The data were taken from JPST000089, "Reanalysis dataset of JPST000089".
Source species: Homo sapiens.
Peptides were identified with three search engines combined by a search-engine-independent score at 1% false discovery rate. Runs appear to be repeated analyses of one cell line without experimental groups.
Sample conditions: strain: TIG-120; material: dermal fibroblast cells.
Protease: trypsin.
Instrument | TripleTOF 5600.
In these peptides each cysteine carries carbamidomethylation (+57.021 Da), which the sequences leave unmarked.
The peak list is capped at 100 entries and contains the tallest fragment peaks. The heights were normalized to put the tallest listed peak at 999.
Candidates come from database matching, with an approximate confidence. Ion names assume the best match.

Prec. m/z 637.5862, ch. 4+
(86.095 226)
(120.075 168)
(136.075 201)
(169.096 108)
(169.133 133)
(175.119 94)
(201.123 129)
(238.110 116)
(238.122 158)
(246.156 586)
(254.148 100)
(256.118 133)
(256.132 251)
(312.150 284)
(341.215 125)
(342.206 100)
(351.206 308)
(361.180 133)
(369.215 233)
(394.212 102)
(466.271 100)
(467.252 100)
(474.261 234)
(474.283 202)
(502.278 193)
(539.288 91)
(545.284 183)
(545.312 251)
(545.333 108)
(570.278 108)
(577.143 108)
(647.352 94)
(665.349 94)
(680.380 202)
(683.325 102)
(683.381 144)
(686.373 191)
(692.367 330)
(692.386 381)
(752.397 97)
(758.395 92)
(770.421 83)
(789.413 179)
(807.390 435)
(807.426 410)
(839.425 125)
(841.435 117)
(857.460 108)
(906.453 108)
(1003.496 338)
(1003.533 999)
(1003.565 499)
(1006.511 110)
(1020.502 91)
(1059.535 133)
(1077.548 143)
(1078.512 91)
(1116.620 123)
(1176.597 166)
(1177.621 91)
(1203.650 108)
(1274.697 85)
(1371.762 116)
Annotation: y1 +R = 175.119, y2 +A = 246.156, y3 +D = 361.180, y4 +I = 474.261, y5 +A = 545.312, y6 +F = 692.367, y7 +D = 807.390, y8 +V = 906.453, y9 +P = 1003.533, y10 +L = 1116.620, y11 +S = 1203.650, y12 +A = 1274.697, y13(2+) +P = 686.373, b2 +VT = 201.123, b7 = 570.278, b8 +L = 683.381, b11 +SSY = 1020.502, b13 +GV = 1176.597, b3-H2O = 254.148, b8-H2O = 665.349, b9-H2O = 752.397, b10-H2O = 839.425, internal-PA = 169.096, internal-PASL = 369.215, immonium L/I = 86.095, immonium Y = 136.075
Proposed sequence: VTASGPGLSSYGVPASLPVDFAIDAR
Certainty: 99%
Elemental formula: C114H179N29O37; Error: +5.5 ppm; Neutral mass: 2546.316 Da; Order taken from the database: V1-T2, A3-G7, S9-Y11, G12-V13